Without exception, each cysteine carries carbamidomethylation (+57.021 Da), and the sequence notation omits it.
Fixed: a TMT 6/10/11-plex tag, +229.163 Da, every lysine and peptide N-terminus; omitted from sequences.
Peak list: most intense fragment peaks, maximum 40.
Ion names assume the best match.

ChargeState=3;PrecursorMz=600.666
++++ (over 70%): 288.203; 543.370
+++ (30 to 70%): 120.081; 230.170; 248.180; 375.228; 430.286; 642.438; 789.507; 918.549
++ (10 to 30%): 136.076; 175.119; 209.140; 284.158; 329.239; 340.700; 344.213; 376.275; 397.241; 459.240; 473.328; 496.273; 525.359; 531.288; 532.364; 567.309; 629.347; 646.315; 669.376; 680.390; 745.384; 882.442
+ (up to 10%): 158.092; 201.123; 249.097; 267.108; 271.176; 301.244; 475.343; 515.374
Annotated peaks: 175.119 [y1+]; 288.203 [y2+]; 531.288 [y4+]; 646.315 [y5+]; 745.384 [y6+]; 882.442 [y7+]; 329.239 [b1+]; 430.286 [b2+]; 543.370 [b3+]; 642.438 [b4+]; 789.507 [b5+]; 918.549 [b6+]; 158.092 [y1-NH3+]; 271.176 [y2-NH3+]; 525.359 [b3-H2O+]; 301.244 [a1+]; 515.374 [a3+]; 249.097 [internal-EH-H2O]; 267.108 [internal-EH]; 120.081 [F immonium]; 230.170 [cleaved tag]
Ranked matches:
- VTLVFEHVDQDLR (99%)
Modifications: only the fixed ones | Elemental formula: C78[13C]4H131N20[15N]O24 | Backbone bonds with an ion: 11 of 12 | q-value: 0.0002 | From protein: Cyclin-dependent kinase 4 (CDK4, P11802) | Species: Homo sapiens | Neutral mass: 1798.976 Da

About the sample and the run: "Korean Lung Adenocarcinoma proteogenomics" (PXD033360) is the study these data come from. The material is from Homo sapiens. Conditions of this sample: material: lung tissue; clinical group: never-smoker lung adenocarcinoma without EGFR or ALK alteration; extract: tryptic peptides, high-pH reversed-phase fraction, global proteome; fraction: 21. Proteins were cut into peptides with trypsin. Mass spectrometer: Q Exactive. Fragmentation method: HCD.